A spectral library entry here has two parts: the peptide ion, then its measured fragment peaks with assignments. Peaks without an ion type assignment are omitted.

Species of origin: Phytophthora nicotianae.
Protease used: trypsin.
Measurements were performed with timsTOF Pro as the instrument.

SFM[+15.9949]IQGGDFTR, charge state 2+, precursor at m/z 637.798
-----
* (364.1340,46) = b(3)-H2O
* (382.1500,192) = b(3)
* (423.2400,80) = y(3)
* (467.2320,46) = a(4)
* (495.2350,55) = b(4)
* (520.7510,205) = y(9)^2
* (595.2850,132) = y(5)
* (605.2740,46) = b(5)-H2O
* (623.2910,73) = b(5)
* (652.3060,945) = y(6)
* (762.3520,29) = y(7)-H2O
* (763.3440,170) = y(7)-NH3
* (780.3660,999) = y(7)
* (893.4480,756) = y(8)
* (1040.4860,142) = y(9)
* (1187.5490,38) = y(10)
* (1274.5900,440) = parent
-----
Chance of being right: 99%